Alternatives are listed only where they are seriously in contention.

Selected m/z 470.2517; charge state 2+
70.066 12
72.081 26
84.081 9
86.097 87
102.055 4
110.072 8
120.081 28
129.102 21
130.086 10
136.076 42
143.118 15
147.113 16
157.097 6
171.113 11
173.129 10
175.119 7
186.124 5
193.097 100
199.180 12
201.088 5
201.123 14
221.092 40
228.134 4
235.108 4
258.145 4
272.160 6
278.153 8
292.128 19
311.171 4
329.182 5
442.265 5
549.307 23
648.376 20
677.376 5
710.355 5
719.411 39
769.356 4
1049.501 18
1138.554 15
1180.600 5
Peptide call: GYAVSALMK
Estimated confidence: 99%
Other contenders: nothing close
Formula: C42H70N10O12S
Theoretical neutral mass: 938.4895 Da
Mass error: -0.7 ppm
Matched intensity: 74%
Cleavages seen: 5 of 8
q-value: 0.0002
Assignments: y1 (147.113), y2 (278.153), y5 (549.307), y6 (648.376), y7 (719.411), b2 (221.092), b3 (292.128), y1-H2O (129.102), y1-NH3 (130.086), a2 (193.097), int. AV-CO (143.118), int. AV (171.113), int. YA (235.108), int. AVS (258.145), int. SAL (272.160), int. AVSA (329.182), immonium V (72.081), immonium K-NH3 (84.081), immonium L/I (86.097), immonium Y (136.076)

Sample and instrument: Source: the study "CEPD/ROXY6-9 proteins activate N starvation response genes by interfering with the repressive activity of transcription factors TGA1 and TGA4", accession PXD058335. Sample organism: Arabidopsis thaliana. Proximity labeling (TurboID) was used to identify proteins near the glutaredoxin-like protein ROXY9/CEPD in Arabidopsis roots, to understand how CEPDs activate nitrogen starvation response genes through TGA1/TGA4 transcription factors. Roots from UBQ10:HA2-TurboID-ROXY9 lines (cepd quadruple mutant background) and a UBQ10:HA2-TurboID control line, grown under full-nutrition or full-to-low nitrogen transfer regimes, were biotin-labeled in 4 independent experiments. Experimental condition: strain: Col-0; material: root; treatment: biotin 150 µM, 1 h; extract: streptavidin pull-down of biotinylated proteins. Protein cleavage by trypsin. Data acquired on Q Exactive HF. Fragment m/z values are singly charged equivalents where a charge could be assigned, and as recorded otherwise.